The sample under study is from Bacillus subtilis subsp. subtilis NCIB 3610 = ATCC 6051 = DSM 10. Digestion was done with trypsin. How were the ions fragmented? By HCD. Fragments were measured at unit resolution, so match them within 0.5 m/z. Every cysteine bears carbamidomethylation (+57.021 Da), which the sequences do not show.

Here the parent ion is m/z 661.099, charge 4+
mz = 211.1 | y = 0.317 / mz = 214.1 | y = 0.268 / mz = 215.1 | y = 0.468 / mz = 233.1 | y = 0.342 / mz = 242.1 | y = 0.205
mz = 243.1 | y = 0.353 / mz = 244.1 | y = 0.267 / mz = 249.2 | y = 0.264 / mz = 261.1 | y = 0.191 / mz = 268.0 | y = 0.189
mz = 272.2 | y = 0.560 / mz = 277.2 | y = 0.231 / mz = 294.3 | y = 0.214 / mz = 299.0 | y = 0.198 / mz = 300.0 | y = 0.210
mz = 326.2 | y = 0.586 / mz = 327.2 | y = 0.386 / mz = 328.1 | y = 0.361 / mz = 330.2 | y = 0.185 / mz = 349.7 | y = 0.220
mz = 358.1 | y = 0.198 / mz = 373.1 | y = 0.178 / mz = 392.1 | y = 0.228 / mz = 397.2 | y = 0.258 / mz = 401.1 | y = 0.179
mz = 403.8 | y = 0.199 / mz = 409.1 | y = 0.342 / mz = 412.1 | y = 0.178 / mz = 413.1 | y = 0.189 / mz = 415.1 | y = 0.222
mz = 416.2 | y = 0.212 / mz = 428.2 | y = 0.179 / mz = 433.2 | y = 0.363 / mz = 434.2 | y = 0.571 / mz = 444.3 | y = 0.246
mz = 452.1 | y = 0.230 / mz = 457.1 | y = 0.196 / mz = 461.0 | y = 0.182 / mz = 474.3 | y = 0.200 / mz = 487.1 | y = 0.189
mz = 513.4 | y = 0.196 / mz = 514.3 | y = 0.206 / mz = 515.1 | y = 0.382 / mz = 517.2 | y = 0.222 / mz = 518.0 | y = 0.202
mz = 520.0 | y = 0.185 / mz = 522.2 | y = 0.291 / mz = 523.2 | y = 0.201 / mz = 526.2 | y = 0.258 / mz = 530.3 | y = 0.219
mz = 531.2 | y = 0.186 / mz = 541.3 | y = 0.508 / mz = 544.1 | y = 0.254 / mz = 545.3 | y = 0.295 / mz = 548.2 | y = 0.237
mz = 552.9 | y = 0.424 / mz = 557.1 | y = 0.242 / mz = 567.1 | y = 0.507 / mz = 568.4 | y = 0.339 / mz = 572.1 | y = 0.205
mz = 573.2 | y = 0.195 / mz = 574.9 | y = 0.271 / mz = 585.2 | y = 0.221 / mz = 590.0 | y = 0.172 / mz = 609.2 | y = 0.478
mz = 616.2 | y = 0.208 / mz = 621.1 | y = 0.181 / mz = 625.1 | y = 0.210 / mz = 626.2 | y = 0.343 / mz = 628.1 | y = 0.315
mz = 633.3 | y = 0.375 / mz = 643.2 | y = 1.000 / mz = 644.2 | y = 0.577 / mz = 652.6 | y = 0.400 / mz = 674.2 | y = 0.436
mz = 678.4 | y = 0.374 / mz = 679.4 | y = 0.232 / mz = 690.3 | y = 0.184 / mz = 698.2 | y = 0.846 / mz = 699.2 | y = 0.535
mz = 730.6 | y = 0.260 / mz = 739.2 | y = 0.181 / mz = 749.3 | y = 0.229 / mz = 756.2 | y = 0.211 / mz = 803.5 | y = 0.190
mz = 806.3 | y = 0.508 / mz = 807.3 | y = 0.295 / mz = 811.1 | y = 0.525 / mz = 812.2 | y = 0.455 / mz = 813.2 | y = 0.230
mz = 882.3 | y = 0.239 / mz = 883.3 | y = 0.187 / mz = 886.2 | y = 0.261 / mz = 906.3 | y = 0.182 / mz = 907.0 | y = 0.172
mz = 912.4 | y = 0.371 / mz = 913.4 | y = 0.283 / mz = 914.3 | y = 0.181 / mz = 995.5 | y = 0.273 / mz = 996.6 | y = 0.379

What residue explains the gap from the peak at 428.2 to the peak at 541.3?
The gap is 113.1, which matches leucine or isoleucine (L/I), residue mass 113.1.

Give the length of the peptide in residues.
Residues: 24.

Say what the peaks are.
| m/z | ion |
|---|---|
| 272.2 | y2 +PR |
| 409.1 | y3 +H |
| 522.2 | y4 +L |
| 678.4 | y6 +GV |
| 749.3 | y7 +A |
| 806.3 | y8 +G |
| 609.2 | y12++ |
| 674.2 | y13++ +E |
| 730.6 | y14++ +L |
| 242.1 | b2 +KL |
| 428.2 | b4 +EG |
| 541.3 | b5 +I |
| 214.1 | a2 |
| 807.3 | y8 M+1 |

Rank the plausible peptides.
* KLEGISYDEM(ox)LELANLGAGVLHPR (very high)

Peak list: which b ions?
b2, b4 and b5.

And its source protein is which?
Aspartokinase 2 (lysC, P08495), residues 191 to 214.

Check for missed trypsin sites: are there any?
Count: 1. Location: after K1.